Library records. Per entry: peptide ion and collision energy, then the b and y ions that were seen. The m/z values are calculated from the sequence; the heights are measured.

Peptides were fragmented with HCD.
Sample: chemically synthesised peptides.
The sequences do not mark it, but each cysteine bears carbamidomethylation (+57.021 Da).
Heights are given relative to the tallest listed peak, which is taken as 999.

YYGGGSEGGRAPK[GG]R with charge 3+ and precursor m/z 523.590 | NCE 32
175.1190 10 (y1+)
327.1339 20 (b2+)
428.2490 20 (y7++)
564.7971 20 (y10++)
593.3078 70 (y11++)
621.8185 999 (y12++)
703.3502 240 (y13++)

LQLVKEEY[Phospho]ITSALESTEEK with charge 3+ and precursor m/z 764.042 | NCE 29
147.1128 110 (y1+)
242.1499 679 (b2+)
276.1554 50 (y2+)
355.2340 270 (b3+)
506.2457 100 (y4+)
542.2598 519 (b8++)
593.2777 509 (y5+)
649.3256 340 (b10++)
722.3203 779 (y6+)
835.4044 999 (y7+)
840.4825 100 (b7+)
906.4415 609 (y8+)
968.4454 70 (y16++)
993.4735 869 (y9+)
1024.9874 579 (y17++)
1083.5122 599 (b8+)
1094.5211 669 (y10+)
1196.5963 220 (b9+)

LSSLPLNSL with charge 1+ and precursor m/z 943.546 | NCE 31
201.1234 40 (b2+)
219.1339 20 (y2+)
288.1554 60 (b3+)
333.1768 130 (y3+)
401.2395 30 (b4+)
446.2609 30 (y4+)
498.2922 50 (b5+)
543.3137 999 (y5+)
611.3763 30 (b6+)
656.3978 40 (y6+)
725.4192 20 (b7+)

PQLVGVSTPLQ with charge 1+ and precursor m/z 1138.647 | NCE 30
147.0764 120 (y1+)
226.1186 749 (b2+)
339.2027 999 (b3+)
357.2133 859 (y3+)
438.2711 589 (b4+)
458.2609 210 (y4+)
495.2926 440 (b5+)
594.3610 679 (b6+)
681.3930 120 (b7+)
701.3828 90 (y7+)
782.4407 200 (b8+)
800.4512 60 (y8+)

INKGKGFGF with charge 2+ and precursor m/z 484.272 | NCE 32
166.0863 280 (y1+)
223.1077 240 (y2+)
228.1343 210 (b2+)
370.1761 30 (y3+)
370.7081 220 (y7++)
413.2507 10 (b4+)
427.1976 40 (y4+)
427.7296 999 (y8++)
541.3456 20 (b5+)
555.2925 130 (y5+)
598.3671 20 (b6+)
612.3140 939 (y6+)
740.4090 969 (y7+)
745.4355 50 (b7+)
802.4570 40 (b8+)
854.4519 559 (y8+)